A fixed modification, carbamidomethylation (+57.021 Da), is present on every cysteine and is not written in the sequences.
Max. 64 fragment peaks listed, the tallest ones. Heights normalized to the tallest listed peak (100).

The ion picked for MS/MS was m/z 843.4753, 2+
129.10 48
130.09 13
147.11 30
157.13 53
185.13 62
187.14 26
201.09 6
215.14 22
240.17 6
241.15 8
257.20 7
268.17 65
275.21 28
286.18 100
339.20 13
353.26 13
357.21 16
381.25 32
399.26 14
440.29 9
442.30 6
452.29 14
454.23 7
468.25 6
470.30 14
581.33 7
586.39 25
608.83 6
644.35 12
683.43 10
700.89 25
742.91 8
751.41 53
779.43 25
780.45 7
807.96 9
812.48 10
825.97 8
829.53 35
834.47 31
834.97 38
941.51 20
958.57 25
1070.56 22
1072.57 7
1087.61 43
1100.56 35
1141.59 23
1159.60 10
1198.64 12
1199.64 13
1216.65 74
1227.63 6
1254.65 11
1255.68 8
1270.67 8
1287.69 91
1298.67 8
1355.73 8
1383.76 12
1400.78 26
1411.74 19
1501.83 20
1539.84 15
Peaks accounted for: 147.11 is y1 +K | 275.21 is y2 +K | 586.39 is y5 +PTL | 829.53 is y7 +SR | 958.57 is y8 +E | 1087.61 is y9 +E | 1216.65 is y10 +E | 608.83 is y10++ | 1287.69 is y11 +A | 644.35 is y11++ | 1400.78 is y12 +L | 700.89 is y12++ | 1501.83 is y13 +T | 751.41 is y13++ | 807.96 is y14++ +L | 185.13 is b2 +AL | 286.18 is b3 +T | 399.26 is b4 +L | 470.30 is b5 +A | 1100.56 is b10 | 1298.67 is b12 +PT | 1411.74 is b13 +L | 1539.84 is b14 +K | 129.10 is y1-H2O | 130.09 is y1-NH3 | 257.20 is y2-H2O | 1198.64 is y10-H2O | 1270.67 is y11-NH3 | 1383.76 is y12-NH3 | 742.91 is y13-NH3++ | 268.17 is b3-H2O | 381.25 is b4-H2O | 452.29 is b5-H2O | 581.33 is b6-H2O | 157.13 is a2 | 442.30 is a5 | 1072.57 is a10 | 834.47 is parent-H2O++ | 834.97 is parent-NH3++ | 187.14 is int. LT-CO | 201.09 is int. AE | 215.14 is int. LT | 440.29 is int. PTLK | 1199.64 is y10-H2O 13C
Best match: ALTLAEEESRPTLKK, 0.99
Elemental formula: C73H128N20O25; Theoretical neutral mass: 1684.9359 Da; Share of listed intensity explained: 84%; Source protein: Small ribosomal subunit protein uS9 (rpsI, Q0RRN8); Residues: 91-105; Neutral mass: 1684.936 Da; Residues the ladder does not order: S9-R10, P11-T12

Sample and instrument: Sample organism: Frankia alni ACN14a. Proteins briefly run into SDS-PAGE, excised as a single band, trypsin-digested; peptides analysed by nanoLC-MS/MS on a Q Exactive HF. Recorded for this sample: strain: ACN14a. Digested with trypsin.